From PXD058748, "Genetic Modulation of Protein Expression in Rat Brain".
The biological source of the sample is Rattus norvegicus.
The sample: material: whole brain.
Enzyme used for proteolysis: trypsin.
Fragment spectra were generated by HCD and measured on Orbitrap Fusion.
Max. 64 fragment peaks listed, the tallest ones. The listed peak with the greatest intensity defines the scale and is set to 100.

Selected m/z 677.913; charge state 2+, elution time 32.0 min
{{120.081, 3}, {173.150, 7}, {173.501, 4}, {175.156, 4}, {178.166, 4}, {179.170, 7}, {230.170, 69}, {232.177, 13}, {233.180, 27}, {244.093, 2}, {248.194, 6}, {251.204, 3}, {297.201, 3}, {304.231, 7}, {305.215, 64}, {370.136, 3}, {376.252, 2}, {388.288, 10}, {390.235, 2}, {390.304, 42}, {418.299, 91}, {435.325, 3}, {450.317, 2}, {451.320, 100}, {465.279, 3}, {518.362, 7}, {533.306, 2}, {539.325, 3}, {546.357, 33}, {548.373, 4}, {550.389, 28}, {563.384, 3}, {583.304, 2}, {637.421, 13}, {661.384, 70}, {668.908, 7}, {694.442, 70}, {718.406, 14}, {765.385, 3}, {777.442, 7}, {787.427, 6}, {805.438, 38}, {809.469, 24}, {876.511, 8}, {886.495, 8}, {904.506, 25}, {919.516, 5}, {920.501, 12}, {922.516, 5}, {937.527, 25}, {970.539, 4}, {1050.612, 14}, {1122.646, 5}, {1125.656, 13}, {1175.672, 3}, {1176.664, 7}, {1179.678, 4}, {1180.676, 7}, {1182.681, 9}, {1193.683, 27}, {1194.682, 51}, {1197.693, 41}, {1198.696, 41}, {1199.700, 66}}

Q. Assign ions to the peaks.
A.
451.320	y1
550.389	y2
637.421	y3
694.442	y4
809.469	y5
937.527	y6
418.299	b1
546.357	b2
661.384	b3
718.406	b4
805.438	b5
904.506	b6
919.516	y6-H2O
920.501	y6-NH3
787.427	b5-H2O
886.495	b6-H2O
390.304	a1
518.362	a2
777.442	a5
876.511	a6
668.908	p-H2O 2+
244.093	internal-QD
305.215	whole tag

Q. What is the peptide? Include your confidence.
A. (tmtpro)-LQDGSVK(tmtpro)
Posterior probability: 99%
Other contenders: none found